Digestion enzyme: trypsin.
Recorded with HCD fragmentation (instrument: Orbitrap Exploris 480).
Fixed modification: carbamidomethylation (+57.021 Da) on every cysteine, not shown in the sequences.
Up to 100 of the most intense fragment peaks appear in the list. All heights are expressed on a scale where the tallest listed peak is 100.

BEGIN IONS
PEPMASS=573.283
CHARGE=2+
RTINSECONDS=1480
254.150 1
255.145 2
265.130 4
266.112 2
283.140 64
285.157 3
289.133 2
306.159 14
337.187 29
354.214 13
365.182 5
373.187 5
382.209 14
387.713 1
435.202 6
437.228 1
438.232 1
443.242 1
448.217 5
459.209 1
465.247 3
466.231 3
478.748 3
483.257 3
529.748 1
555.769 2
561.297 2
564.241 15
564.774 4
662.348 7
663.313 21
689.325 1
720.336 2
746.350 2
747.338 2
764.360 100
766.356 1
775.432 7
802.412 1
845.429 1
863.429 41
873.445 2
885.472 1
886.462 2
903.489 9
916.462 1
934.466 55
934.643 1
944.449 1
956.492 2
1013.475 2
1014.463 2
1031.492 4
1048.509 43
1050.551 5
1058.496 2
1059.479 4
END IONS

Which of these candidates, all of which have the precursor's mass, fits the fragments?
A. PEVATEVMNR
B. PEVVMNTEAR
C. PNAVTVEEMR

C

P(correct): 0.99
Identified fragments:
- a3, 255.145
- b3-H2O, 265.130
- b3-NH3, 266.112
- b3, 283.140
- internal NAV, 285.157
- y2-NH3, 289.133
- y2, 306.159
- a4, 354.214
- b4-NH3, 365.182
- b4, 382.209
- y3, 435.202
- internal TVEE, 459.209
- b5-H2O, 465.247
- b5-NH3, 466.231
- b5, 483.257
- y4, 564.241
- precursor-NH3^2+, 564.774
- y5, 663.313
- y6-H2O, 746.350
- y6-NH3, 747.338
- y6, 764.360
- y7, 863.429
- y8-H2O, 916.462
- y8, 934.466
- y9-NH3, 1031.492
- y9, 1048.509